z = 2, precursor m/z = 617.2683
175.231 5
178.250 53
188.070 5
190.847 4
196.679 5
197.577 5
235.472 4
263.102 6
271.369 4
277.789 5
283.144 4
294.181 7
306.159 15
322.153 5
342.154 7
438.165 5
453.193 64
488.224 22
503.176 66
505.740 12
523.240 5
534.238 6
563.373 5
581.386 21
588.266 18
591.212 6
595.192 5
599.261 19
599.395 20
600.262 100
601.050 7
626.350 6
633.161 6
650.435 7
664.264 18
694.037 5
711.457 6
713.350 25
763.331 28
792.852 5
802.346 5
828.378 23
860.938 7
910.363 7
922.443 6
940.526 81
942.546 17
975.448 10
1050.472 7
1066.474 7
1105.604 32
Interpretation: EEFDLFMRM[Oxidation] (80%) or EEFDLFM[Oxidation]RM (20%)
Same sequence; the site is what is uncertain.
Measured neutral mass: 1232.522 Da
Fragment annotation (first sequence):
- 263.102: int. FD
- 322.153: y2
- 453.193: y3
- 488.224: y7++
- 503.176: b4-H2O
- 600.262: y4
- 713.350: y5
- 763.331: b6-H2O
- 828.378: y6
- 975.448: y7
- 1050.472: b8-H2O

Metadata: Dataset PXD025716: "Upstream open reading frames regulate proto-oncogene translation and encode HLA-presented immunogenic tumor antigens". Sampled organism(s): Homo sapiens. Sample details: material: CD34-enriched hematopoietic progenitor cells from mobilized blood; clinical group: benign (no hematological malignancy); extract: HLA class I peptides (W6/32 immunoaffinity); method: nano-LC-MS/MS, Orbitrap Fusion Lumos, CID, positive. No enzymatic digestion preceded the measurement of these peptides. Ion dissociation was performed by CID.